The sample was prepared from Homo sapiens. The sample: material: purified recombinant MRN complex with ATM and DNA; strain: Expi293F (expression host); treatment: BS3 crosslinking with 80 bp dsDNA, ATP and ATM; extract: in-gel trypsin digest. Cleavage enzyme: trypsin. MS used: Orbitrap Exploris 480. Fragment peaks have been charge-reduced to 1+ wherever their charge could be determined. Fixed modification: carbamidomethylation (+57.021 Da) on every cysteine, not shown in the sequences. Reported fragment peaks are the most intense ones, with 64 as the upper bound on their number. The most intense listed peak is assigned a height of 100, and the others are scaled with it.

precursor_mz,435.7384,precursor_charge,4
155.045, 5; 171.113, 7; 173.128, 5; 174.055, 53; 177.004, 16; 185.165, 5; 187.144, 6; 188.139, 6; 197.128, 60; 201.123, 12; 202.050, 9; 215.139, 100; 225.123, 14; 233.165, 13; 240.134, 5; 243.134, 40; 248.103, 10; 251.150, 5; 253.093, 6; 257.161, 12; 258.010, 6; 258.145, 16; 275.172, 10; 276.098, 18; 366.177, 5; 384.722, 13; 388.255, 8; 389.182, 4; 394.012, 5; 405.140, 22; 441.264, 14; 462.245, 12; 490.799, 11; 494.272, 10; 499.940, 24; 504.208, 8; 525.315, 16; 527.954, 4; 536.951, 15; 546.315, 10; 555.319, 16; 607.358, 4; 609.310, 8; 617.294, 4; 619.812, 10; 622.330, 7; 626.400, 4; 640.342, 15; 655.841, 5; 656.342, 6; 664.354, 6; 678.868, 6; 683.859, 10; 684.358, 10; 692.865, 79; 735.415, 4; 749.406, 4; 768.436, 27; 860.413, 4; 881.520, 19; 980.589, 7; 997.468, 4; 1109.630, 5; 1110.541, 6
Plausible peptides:
* IELGW(+31.99)EVIKDHLQK (0.90)
Formula: C79H126N20O24
Mass error: -0.5 ppm
Matched intensity: 69%
Bond coverage: 11 of 13
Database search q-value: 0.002
Protein's organism: Homo sapiens
Measured neutral mass: 1738.924 Da
Stretches of unproven order: I1-E2, Q13-K14
Peak annotations:
m/z 171.113: internal LG
m/z 215.139: a2
m/z 225.123: b2-H2O
m/z 243.134: b2
m/z 248.103: internal GW(+31.99)-CO
m/z 251.150: internal HL
m/z 253.093: internal DH
m/z 257.161: y2-H2O
m/z 258.145: y2-NH3
m/z 275.172: y2
m/z 276.098: internal GW(+31.99)
m/z 366.177: internal DHL
m/z 384.722: y6 2+
m/z 388.255: y3
m/z 389.182: internal LGW(+31.99)
m/z 405.140: internal GW(+31.99)E
m/z 441.264: y7 2+
m/z 462.245: y11 3+
m/z 490.799: y8 2+
m/z 494.272: internal IKDH
m/z 499.940: y12 3+
m/z 504.208: internal GW(+31.99)EV
m/z 525.315: y4
m/z 546.315: y9-H2O 2+
m/z 555.319: y9 2+
m/z 622.330: y5-H2O
m/z 640.342: y5
m/z 655.841: y10-NH3 2+
m/z 656.342: y10-NH3 2+ isotope
m/z 664.354: y10 2+
m/z 683.859: y11-H2O 2+
m/z 684.358: y11-H2O 2+ isotope
m/z 692.865: y11 2+
m/z 749.406: y12 2+
m/z 768.436: y6
m/z 881.520: y7
m/z 980.589: y8
m/z 1109.630: y9